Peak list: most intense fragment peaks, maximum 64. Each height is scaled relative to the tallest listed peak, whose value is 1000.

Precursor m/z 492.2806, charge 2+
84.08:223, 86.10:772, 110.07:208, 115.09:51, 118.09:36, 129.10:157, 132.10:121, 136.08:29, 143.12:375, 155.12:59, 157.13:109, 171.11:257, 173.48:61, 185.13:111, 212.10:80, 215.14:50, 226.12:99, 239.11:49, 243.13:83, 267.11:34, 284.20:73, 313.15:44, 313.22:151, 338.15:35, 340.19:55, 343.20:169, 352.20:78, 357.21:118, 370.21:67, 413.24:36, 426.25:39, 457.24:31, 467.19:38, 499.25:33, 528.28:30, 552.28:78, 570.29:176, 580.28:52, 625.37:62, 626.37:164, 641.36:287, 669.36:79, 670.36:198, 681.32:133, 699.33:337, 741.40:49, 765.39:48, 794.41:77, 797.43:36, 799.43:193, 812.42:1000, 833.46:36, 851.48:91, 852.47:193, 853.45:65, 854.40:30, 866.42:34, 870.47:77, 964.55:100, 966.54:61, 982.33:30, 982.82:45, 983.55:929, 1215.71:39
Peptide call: LADKNVPNL
Confidence: probable, 95%
PTMs: none | Elemental formula: C43H74N12O14 | Calculated mass: 982.5447 Da | Bond coverage: 4 of 8 | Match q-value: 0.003 | Measured neutral mass: 982.547 Da
Fragment annotation:
| m/z | ion |
|---|---|
| 84.08 | imm(K-NH3) |
| 86.10 | imm(L/I) |
| 132.10 | y1+ |
| 157.13 | a2+ |
| 185.13 | b2+ |
| 343.20 | y3+ |
| 457.24 | int(DKNV) |
| 641.36 | b6+ |
| 799.43 | y7+ |
| 853.45 | y8-NH3+ |
| 870.47 | y8+ |
| 983.55 | precursor+ |
Looks chimeric with: AVIEAEHTL, charge 2, m/z 491.76; its peaks: b2+ 171.11, b3+ 284.20, y3+ 370.21, b4+ 413.24, y4+ 499.25, y5+ 570.29, y6+ 699.33, y7+ 812.42

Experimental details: This sample is of Homo sapiens origin. Proteolytic digestion was not part of the sample preparation. The instrument in this experiment was Orbitrap Fusion.